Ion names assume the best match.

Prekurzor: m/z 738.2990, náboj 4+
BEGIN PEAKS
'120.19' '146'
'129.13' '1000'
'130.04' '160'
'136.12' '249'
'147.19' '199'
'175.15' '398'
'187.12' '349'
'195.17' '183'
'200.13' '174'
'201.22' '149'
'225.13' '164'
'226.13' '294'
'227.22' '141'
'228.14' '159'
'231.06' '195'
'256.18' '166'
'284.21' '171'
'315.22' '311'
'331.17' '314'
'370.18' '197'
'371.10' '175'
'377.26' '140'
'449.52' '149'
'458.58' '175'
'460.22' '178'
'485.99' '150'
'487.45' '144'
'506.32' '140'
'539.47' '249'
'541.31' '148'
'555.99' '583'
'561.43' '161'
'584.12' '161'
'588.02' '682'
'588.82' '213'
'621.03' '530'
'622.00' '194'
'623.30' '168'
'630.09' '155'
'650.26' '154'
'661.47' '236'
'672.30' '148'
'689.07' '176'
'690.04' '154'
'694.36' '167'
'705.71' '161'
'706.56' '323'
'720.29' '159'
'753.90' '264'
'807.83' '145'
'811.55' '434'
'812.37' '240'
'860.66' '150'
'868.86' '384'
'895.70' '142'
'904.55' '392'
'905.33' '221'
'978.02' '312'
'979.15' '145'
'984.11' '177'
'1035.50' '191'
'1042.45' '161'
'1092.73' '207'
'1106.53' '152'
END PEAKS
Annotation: 175.15 is y1 +R, 331.17 is y2 +R, 661.47 is y5 +NES, 621.03 is y10^2+, 753.90 is y12^2+ +EH, 811.55 is y13^2+ +D, 868.86 is y14^2+ +D, 904.55 is y15^2+ +A, 978.02 is y16^2+ +F, 1092.73 is y18^2+ +ND, 200.13 is b2 +AK, 315.22 is b3 +D, 1035.50 is y17^2+ or y8-NH3, 120.19 is imm F
Suggested sequence: AKDVGS(ph)ENDFADDEHSTFEDNESRR
Assignment confidence: confident
Close rivals: none close
Modifications: phosphorylation on S6 | Elemental formula: C116H173N36O53P | Monoisotopic mass: 2949.1686 Da | Cleavages seen: 12 of 24 | Protein: Sodium channel protein type 1 subunit alpha (Scn1a, A2APX8) | Species: Mus musculus | Precursor neutral mass: 2949.167 Da | Order taken from the database: A1-K2, V4-E7, N8-D9, E14-H15, S16-D20, N21-S23

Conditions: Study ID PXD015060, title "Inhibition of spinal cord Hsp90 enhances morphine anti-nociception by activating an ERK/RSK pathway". This sample is of Mus musculus origin. Sample conditions: material: spinal cord lysate; extract: SDS-PAGE gel slice, in-gel trypsin digest. MS instrument: Orbitrap Fusion Lumos. Fragments were measured at unit resolution, so match them within 0.5 m/z.